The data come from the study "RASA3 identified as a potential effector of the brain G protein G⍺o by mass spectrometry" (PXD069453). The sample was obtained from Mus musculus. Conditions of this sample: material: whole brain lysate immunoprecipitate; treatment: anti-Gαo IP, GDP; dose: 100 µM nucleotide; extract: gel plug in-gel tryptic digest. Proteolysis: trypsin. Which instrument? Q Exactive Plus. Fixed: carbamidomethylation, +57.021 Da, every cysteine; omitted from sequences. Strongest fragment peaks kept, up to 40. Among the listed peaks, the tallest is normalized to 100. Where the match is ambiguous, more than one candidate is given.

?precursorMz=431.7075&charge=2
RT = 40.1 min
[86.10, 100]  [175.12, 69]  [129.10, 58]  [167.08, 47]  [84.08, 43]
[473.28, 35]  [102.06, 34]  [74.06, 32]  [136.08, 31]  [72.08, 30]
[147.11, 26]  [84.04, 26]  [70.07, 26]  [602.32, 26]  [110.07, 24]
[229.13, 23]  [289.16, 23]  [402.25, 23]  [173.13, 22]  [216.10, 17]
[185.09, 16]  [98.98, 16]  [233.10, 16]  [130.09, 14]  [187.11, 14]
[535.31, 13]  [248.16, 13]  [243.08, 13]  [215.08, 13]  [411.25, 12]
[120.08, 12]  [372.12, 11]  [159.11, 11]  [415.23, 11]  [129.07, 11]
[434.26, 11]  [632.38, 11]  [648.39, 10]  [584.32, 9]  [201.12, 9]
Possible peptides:
- EMEALNR (confidence 99%)
Mods: none
Chemical formula: C34H59N11O13S
Mass error: -1.2 ppm
Explained intensity: 40%
Bond coverage: 5 of 6
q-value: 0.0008
Source protein: Monocarboxylate transporter 2 (Slc16a7, O70451)
Protein positions: 452-458
Taxon: Mus musculus
Fragment annotation:
84.04	E-H2O immonium
86.10	L/I immonium
102.06	a1
175.12	y1
233.10	a2
243.08	b2-H2O
289.16	y2
372.12	b3-H2O
402.25	y3
473.28	y4
584.32	y5-H2O
602.32	y5